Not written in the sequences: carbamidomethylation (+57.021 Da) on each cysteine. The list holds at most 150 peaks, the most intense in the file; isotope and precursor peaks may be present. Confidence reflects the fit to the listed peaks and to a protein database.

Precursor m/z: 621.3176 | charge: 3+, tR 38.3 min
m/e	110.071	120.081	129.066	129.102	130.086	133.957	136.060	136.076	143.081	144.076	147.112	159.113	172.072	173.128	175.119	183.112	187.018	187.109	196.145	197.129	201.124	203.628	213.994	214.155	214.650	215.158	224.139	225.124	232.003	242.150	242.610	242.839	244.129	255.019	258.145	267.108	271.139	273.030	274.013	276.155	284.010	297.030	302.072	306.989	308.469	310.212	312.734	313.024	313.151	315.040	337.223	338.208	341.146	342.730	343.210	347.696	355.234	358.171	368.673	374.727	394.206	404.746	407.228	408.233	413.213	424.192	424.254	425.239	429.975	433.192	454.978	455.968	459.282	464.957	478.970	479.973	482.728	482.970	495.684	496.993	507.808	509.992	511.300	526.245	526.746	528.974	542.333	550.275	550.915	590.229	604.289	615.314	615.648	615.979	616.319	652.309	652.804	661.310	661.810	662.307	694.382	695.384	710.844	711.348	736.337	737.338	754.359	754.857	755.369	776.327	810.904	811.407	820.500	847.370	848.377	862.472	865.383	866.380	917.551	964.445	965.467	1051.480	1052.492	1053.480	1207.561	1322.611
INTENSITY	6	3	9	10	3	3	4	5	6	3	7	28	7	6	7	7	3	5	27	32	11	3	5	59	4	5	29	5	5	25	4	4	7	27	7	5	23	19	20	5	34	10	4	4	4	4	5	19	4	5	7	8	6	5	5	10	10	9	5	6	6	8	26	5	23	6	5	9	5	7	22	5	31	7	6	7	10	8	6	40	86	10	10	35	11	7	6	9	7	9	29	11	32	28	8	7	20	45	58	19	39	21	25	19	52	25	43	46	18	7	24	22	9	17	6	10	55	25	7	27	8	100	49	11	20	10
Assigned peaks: 147.112 = y1 +K, 276.155 = y2 +E, 413.213 = y3 +H, 550.275 = y4 +H, 736.337 = y6 +GE, 368.673 = y6++, 865.383 = y7 +E, 433.192 = y7++, 964.445 = y8 +V, 482.728 = y8++, 1051.480 = y9 +S, 526.245 = y9++, 1207.561 = y11 +GV, 604.289 = y11++, 661.310 = y12++ +N, 710.844 = y13++ +V, 754.359 = y14++ +S, 810.904 = y15++ +L, 242.150 = b2 +QL, 355.234 = b3 +L, 129.102 = y1-H2O, 130.086 = y1-NH3, 258.145 = y2-H2O, 847.370 = y7-H2O, 424.192 = y7-H2O++, 652.309 = y12-H2O++, 224.139 = b2-H2O, 225.124 = b2-NH3, 337.223 = b3-H2O, 338.208 = b3-NH3, 424.254 = b4-H2O, 425.239 = b4-NH3, 694.382 = b7-H2O, 214.155 = a2, 615.314 = p-H2O+++, 615.648 = p-NH3+++, 144.076 = int NG-CO, 159.113 = int SV-CO, 172.072 = int NG, 173.128 = int LS-CO, 183.112 = int LS-H2O, 187.109 = int SV, 201.124 = int LS, 244.129 = int GVS, 267.108 = int EH, 271.139 = int VNG, 358.171 = int SVNG, 110.071 = H immonium, 215.158 = a2 iso1, 526.746 = y9++ iso1, 615.979 = p-NH3+++ iso1, 616.319 = p-NH3+++ iso2, 661.810 = y12++ iso1, 662.307 = y12++ iso2, 695.384 = b7-H2O iso1, 711.348 = y13++ iso1, 737.338 = y6 iso1, 754.857 = y14++ iso1, 811.407 = y15++ iso1, 848.377 = y7-H2O iso1, 866.380 = y7 iso1, 1052.492 = y9 iso1
Candidate: QLLSVNGVSVEGEHHEK (99%)
Modifications: none
Calculated mass: 1860.9330 Da
Precursor mass error: -1.1 ppm
Bonds covered: 13 of 16
Precursor neutral mass: 1860.931 Da
Residues whose order the peaks leave open: Q1-L2, G7-V8, G12-E13

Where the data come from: Taxon: Homo sapiens. The spectra were recorded with HCD fragmentation.